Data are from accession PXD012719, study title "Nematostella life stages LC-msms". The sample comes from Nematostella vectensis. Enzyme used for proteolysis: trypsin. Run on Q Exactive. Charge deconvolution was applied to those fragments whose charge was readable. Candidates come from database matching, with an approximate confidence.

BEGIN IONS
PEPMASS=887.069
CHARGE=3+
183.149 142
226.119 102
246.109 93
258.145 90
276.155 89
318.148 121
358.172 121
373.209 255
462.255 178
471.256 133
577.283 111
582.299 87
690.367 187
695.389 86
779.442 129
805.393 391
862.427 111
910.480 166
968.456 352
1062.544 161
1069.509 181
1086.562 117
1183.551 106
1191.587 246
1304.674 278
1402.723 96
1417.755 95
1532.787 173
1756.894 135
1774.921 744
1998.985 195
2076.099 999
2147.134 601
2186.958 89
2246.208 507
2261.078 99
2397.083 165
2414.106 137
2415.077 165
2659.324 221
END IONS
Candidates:
  TGSPLSFHLFNC[Carbamidomethyl]DNTYDLDSVEK (highly likely, 90%)
Molecular formula: C116H171N29O41S
Cleavages seen: 9 of 22
Protein's organism: Nematostella vectensis
Observed mass: 2658.185 Da
Order taken from the database: T1-S3, P4-D13, S20-V21, E22-K23
Matched peaks: 276.155 y2+, 462.255 y4+, 577.283 y5+, 690.367 y6+, 805.393 y7+, 968.456 y8+, 1069.509 y9+, 1183.551 y10+, 2414.106 y20+, 246.109 b3+, 258.145 y2-H2O+, 2397.083 y20-NH3+, 582.299 PLSFH internal, 695.389 PLSFHL internal